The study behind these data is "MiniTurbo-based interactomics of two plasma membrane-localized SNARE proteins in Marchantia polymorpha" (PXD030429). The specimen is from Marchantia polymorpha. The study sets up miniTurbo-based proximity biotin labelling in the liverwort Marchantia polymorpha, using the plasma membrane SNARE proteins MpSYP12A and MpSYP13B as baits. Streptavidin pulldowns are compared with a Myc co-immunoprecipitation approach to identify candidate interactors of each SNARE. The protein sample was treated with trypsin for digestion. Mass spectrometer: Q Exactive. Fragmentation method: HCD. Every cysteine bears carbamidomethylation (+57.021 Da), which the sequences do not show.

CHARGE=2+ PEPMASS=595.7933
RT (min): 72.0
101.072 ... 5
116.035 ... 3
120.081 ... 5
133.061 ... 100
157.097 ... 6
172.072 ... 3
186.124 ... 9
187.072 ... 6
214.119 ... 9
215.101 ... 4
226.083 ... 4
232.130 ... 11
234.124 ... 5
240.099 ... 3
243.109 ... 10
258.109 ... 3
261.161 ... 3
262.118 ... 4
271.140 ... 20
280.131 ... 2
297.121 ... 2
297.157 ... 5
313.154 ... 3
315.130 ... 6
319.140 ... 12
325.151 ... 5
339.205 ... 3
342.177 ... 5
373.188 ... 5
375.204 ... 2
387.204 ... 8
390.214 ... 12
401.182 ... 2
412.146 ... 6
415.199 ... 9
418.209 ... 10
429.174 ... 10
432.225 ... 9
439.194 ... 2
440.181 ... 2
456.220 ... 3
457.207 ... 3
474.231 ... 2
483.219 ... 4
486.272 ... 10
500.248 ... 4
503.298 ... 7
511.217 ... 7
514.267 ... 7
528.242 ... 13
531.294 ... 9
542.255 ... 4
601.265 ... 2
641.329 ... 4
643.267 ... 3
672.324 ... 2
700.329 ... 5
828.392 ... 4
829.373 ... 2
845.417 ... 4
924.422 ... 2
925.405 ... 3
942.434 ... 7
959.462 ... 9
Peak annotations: y1 133.061; b3 271.140; a4 390.214; GNF internal 319.140; y2 232.130; b4 418.209; GEQN internal 429.174; QN internal 243.109; b5 531.294; b9 959.462; y2-H2O 214.119; GNFL internal 432.225; b9-NH3 942.434; b5-NH3 514.267; a5 503.298; GEQ internal 315.130; GE internal 187.072; b2 157.097; Q immonium 101.072; QNV internal 342.177; NF-CO internal 234.124; b7-NH3 700.329; F immonium 120.081; b8 845.417; NF internal 262.118; b8-NH3 828.392; y2-NH3 215.101; y1-NH3 116.035; EQ-H2O internal 240.099; FL internal 261.161; y6-NH3 643.267; GN internal 172.072; EQ internal 258.109; y4-NH3 457.207; y4-H2O 456.220; NFL internal 375.204; b4-NH3 401.182; GEQ-H2O internal 297.121; y4 474.231
Peptide: VGNFLGEQNVN (prob. 0.99)
Formula: C51H79N15O18; Error: -0.6 ppm; Intensity explained: 74%; From protein: D-3-phosphoglycerate dehydrogenase (AXG93_1333s1150, A0A176WQX5); Organism: Marchantia polymorpha; Residues the ladder does not order: V1-G2, G6-E7